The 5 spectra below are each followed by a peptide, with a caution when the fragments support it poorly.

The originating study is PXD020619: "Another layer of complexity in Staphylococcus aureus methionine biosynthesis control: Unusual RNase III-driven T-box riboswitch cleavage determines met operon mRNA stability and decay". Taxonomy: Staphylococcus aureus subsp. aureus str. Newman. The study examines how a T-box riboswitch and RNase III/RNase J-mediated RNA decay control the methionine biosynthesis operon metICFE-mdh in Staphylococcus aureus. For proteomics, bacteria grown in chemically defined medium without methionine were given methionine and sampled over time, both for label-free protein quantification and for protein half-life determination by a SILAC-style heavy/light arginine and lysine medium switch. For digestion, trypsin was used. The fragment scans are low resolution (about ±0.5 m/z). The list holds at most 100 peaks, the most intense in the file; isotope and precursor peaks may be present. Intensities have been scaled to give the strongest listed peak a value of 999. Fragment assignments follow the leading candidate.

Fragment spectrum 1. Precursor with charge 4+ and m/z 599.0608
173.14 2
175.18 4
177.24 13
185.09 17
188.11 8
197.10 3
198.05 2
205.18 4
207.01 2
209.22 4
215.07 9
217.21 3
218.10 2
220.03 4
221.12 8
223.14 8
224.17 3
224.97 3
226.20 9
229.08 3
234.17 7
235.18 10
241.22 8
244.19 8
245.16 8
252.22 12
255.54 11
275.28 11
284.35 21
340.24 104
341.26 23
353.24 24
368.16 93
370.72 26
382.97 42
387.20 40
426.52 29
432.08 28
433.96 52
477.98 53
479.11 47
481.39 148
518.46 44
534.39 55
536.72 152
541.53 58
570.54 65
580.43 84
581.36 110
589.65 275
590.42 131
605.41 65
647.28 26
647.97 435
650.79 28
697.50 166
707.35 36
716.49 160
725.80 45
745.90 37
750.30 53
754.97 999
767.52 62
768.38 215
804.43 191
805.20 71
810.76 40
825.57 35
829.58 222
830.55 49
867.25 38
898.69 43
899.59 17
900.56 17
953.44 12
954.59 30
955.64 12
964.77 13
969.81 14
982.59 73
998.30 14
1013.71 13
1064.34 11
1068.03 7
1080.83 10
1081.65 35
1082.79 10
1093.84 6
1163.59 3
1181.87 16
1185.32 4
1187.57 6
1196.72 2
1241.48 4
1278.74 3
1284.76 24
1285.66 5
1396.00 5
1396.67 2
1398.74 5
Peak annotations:
* 825.57 = y(6)
* 954.59 = y(7)
* 477.98 = y(7)++
* 534.39 = y(8)++
* 647.97 = y(10)++
* 697.50 = y(11)++
* 754.97 = y(12)++
* 804.43 = y(13)++
* 536.72 = y(13)+++
* 745.90 = y(12)-H2O++
* 605.41 = b(6)-H2O
* 768.38 = b(7)-H2O
* 955.64 = y(7) isotope
Assignment: EANK(+8.01)DGYVDVVQLEYNLLHR(+10.01)
Estimated confidence: 90%
Alternative assignments: none in contention
Precursor mass error: -0.0 ppm
Taxon: Staphylococcus aureus

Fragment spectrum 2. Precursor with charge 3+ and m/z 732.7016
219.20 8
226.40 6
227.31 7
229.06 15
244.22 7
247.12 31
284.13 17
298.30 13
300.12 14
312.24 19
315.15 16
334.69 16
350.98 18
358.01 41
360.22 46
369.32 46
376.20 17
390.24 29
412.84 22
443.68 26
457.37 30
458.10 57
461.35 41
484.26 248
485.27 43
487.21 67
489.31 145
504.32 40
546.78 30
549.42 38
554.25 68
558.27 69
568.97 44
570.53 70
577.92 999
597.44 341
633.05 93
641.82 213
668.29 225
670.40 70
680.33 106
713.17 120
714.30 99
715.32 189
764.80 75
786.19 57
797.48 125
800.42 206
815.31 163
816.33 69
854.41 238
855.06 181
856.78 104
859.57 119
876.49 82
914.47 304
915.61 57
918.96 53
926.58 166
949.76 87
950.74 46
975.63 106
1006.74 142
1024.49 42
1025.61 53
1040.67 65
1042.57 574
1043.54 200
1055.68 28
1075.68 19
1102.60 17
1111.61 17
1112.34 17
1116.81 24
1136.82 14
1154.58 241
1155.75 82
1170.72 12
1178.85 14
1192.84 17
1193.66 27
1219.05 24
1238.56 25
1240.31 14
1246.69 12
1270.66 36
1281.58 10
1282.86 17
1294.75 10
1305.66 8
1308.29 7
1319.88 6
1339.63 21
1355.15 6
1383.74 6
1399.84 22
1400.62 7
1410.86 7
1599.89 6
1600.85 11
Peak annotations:
* 369.32 = y(3)
* 484.26 = y(4)
* 597.44 = y(5)
* 668.29 = y(6)
* 797.48 = y(7)
* 926.58 = y(8)
* 1154.58 = y(10)
* 577.92 = y(10)++
* 641.82 = y(11)++
* 854.41 = y(15)++
* 918.96 = y(16)++
* 975.63 = y(17)++
* 247.12 = b(2)
* 360.22 = b(3)
* 489.31 = b(4)
* 815.31 = b(7)
* 1042.57 = b(9)
* 570.53 = b(10)++
* 1270.66 = b(11)
* 764.80 = b(13)++
* 800.42 = b(14)++
* 856.78 = b(15)++
* 949.76 = b(17)++
* 1006.74 = b(18)++
* 568.97 = y(10)-H2O++
* 633.05 = y(11)-H2O++
* 1024.49 = b(9)-H2O
* 1025.61 = b(9)-NH3
* 914.47 = b(8) or b(16)++
* 485.27 = y(4) isotope
* 816.33 = b(7) isotope
* 1043.54 = b(9) isotope
* 1155.75 = y(10) isotope
Assignment: VFLEPNDVQPMEEAIDALR(+10.01)
Estimated confidence: 99%
Alternative assignments: none in contention
Precursor mass error: +1.0 ppm
Taxon: Staphylococcus aureus

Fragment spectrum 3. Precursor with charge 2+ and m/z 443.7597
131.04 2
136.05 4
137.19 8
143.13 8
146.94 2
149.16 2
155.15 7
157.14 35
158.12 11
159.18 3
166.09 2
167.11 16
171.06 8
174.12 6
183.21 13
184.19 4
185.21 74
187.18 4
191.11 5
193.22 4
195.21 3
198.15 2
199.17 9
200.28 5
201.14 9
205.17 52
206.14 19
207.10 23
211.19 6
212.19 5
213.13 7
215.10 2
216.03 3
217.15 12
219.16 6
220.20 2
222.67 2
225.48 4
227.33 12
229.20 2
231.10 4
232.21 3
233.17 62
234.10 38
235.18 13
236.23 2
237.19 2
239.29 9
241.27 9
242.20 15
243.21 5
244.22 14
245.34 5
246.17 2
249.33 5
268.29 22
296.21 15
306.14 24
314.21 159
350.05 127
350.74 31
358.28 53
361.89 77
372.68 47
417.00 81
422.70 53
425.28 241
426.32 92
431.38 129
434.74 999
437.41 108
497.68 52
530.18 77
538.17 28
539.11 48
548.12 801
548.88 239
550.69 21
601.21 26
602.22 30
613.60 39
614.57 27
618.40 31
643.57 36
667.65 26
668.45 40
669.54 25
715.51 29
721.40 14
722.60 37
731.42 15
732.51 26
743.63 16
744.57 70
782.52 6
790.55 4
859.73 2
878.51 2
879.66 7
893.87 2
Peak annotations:
* 417.00 = y(3)
* 530.18 = y(4)
* 372.68 = y(6)++
* 434.74 = p-H2O++
Assignment: AATIIFDK(+8.01)
Estimated confidence: 55%
Alternative assignments: another sequence or form (confidence 45%)

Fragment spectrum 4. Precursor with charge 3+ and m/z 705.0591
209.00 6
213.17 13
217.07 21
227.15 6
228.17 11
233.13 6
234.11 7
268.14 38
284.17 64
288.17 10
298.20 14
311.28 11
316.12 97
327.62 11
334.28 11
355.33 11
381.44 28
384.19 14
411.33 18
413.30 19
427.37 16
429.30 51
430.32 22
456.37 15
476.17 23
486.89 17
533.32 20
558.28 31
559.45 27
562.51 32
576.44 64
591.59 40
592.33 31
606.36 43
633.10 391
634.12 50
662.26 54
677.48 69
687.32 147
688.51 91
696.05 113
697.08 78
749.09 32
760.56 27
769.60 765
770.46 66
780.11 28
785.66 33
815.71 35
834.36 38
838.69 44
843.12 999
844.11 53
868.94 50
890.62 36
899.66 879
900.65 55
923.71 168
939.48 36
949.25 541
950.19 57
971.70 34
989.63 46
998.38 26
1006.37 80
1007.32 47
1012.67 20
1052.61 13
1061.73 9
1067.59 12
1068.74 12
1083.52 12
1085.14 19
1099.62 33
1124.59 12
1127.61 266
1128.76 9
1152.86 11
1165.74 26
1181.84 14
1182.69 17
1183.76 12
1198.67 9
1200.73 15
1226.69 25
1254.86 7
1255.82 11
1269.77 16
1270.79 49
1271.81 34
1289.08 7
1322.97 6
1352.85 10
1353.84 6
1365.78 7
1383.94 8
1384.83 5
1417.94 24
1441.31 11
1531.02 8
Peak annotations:
* 268.14 = y(2)
* 381.44 = y(6)++
* 989.63 = y(8)
* 769.60 = y(12)++
* 843.12 = y(13)++
* 899.66 = y(14)++
* 949.25 = y(15)++
* 633.10 = y(15)+++
* 217.07 = b(2)
* 316.12 = b(3)
* 429.30 = b(4)
* 576.44 = b(5)
* 923.71 = b(15)++
* 760.56 = y(12)-H2O++
* 890.62 = y(14)-H2O++
* 558.28 = b(5)-H2O
Assignment: TDVLFPWEK(+8.01)LDK(+8.01)VEELK(+8.01)
Estimated confidence: 99%
Alternative assignments: none in contention
Precursor mass error: -0.7 ppm
Taxon: Staphylococcus aureus

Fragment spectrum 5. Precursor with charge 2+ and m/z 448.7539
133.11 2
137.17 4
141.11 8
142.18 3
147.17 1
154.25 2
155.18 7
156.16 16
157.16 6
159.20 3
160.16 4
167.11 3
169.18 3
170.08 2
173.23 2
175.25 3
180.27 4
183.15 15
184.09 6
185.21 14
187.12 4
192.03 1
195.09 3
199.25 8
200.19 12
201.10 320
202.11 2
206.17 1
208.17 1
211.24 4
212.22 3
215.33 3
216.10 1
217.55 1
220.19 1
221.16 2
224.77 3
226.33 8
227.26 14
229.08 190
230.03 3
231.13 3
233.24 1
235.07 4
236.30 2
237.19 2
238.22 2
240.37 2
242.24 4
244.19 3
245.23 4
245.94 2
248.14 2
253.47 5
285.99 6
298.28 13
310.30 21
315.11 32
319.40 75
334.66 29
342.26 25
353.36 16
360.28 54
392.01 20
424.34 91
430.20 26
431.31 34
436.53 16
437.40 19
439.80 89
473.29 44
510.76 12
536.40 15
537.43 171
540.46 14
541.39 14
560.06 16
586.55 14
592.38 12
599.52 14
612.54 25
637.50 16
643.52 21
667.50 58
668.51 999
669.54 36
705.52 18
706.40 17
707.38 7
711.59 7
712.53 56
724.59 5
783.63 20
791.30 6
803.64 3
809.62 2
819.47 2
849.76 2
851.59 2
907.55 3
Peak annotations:
* 424.34 = y(4)
* 537.43 = y(5)
* 668.51 = y(6)
* 334.66 = y(6)++
* 229.08 = b(2)
* 360.28 = b(3)
* 473.29 = b(4)
* 310.30 = y(3)-NH3
* 342.26 = b(3)-H2O
* 201.10 = a(2)
* 439.80 = p-H2O++
* 669.54 = y(6) isotope
Assignment: DIMLPTAK(+8.01)
Estimated confidence: 55%
Alternative assignments: another sequence or form (confidence 45%)